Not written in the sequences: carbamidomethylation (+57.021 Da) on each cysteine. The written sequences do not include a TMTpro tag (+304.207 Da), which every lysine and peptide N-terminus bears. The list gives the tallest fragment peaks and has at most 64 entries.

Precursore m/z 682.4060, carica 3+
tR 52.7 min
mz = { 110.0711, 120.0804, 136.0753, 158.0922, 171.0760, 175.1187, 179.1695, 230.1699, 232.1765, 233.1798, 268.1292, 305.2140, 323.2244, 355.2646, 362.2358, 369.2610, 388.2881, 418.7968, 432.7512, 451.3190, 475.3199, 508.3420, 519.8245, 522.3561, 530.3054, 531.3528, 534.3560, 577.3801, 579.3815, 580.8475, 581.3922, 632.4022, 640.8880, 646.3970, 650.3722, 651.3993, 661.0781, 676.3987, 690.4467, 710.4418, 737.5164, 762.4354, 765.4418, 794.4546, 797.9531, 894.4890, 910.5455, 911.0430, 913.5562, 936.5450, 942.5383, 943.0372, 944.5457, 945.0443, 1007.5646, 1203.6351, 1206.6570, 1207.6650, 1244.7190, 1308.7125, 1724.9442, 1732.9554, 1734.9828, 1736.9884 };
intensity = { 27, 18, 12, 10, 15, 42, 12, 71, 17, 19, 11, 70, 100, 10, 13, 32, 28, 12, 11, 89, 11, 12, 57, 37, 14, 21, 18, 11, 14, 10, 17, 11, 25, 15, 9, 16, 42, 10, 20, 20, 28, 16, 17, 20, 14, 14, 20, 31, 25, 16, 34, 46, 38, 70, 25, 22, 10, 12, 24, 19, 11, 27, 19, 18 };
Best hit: KVSDLENEAK - confident
Formula: C71[13C]21H156N16[15N]6O28 | Calculated monoisotopic mass: 2044.1986 Da | Mass error: -1.2 ppm | Backbone bonds with an ion: 8 of 9 | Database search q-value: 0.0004 | From protein: Laminin subunit gamma-1 (LAMC1, P11047) | Taxon: Homo sapiens | Neutral mass: 2044.196 Da | Residues the ladder does not order: S3-D4
Peak assignments: 451.3190: y1 | 305.2140: cleaved tag | 519.8245: b4++ | 522.3561: y2 | 369.2610: b1++ | 737.5164: b1 | 1007.5646: y6 | 640.8880: b6++ | 765.4418: y4 | 762.4354: b8++ | 651.3993: y3 | 894.4890: y5 | 797.9531: b9++ | 418.7968: b2++ | 676.3987: p-H2O+++

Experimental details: Organism(s): Homo sapiens. The digest was prepared with trypsin. The mass spectrometer used was Orbitrap Exploris 480, with HCD as the fragmentation method.